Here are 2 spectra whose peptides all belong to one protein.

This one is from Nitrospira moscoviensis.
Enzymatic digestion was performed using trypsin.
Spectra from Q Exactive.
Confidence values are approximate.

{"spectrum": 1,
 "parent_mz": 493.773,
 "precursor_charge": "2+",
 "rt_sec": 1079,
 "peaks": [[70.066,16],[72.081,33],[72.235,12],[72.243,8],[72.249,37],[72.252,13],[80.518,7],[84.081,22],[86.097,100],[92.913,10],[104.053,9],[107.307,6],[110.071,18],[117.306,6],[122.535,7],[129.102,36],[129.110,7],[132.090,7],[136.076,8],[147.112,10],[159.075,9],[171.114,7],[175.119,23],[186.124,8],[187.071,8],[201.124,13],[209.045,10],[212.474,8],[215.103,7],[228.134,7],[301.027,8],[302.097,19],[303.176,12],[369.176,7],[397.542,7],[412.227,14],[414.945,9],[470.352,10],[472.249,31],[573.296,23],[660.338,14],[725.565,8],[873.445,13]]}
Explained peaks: y1 +K = 147.112, y3 +HQ = 412.227, y5 +TF = 660.338, y8 +GGV = 873.445, b2 +LG = 171.114, b3 +G = 228.134, y1-H2O = 129.102, imm V = 72.081, imm K-NH3 = 84.081, imm L/I = 86.097, imm H = 110.071
First choice: LGGVTFHQK (secure)

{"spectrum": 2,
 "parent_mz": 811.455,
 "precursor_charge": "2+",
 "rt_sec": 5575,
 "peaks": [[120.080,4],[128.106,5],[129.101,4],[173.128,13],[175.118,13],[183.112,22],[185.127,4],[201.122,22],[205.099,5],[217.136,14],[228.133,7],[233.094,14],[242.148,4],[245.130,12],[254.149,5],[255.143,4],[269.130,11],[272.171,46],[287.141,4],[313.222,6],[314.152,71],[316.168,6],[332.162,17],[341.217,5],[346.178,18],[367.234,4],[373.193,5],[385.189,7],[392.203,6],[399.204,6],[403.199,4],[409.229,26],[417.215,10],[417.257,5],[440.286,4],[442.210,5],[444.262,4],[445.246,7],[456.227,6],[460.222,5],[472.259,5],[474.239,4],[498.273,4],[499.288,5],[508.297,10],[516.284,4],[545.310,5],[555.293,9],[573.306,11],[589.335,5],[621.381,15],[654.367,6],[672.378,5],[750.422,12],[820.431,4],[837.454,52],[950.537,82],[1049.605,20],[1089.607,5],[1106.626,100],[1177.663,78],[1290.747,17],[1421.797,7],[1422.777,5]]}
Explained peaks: y1 +R = 175.118, y2 +P = 272.171, y3 +H = 409.229, y4 +V = 508.297, y5 +L = 621.381, y6 +E = 750.422, y7 +S = 837.454, y8 +I = 950.537, y9 +V = 1049.605, y10 +G = 1106.626, y11 +A = 1177.663, y11++ = 589.335, y12 +L = 1290.747, y13 +M = 1421.797, b2 +VT = 201.122, b3 +M = 332.162, b4 +L = 445.246, b5 +A = 516.284, b6 +G = 573.306, b7 +V = 672.378, y2-NH3 = 255.143, y3-NH3 = 392.203, y7-NH3 = 820.431, y10-NH3 = 1089.607, b2-H2O = 183.112, b3-H2O = 314.152, b5-H2O = 498.273, b6-H2O = 555.293, b7-H2O = 654.367, a2 = 173.128, a6 = 545.310, internal LA = 185.127, internal TM-CO = 205.099, internal ML-CO = 217.136, internal AGV = 228.133, internal TM = 233.094, internal LAG = 242.148, internal ML = 245.130, internal MLA = 316.168, internal LAGV = 341.217, internal TML = 346.178, internal TMLA = 417.215
First choice: VTMLAGVISELVHPR (secure)

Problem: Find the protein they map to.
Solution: Glycine--tRNA ligase beta subunit (glyS, A0A0K2GG37).

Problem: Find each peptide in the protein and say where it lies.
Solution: LGGVTFHQK (380-388), VTMLAGVISELVHPR (399-413).

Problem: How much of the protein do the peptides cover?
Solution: 24 of the 736 residues, or 3%.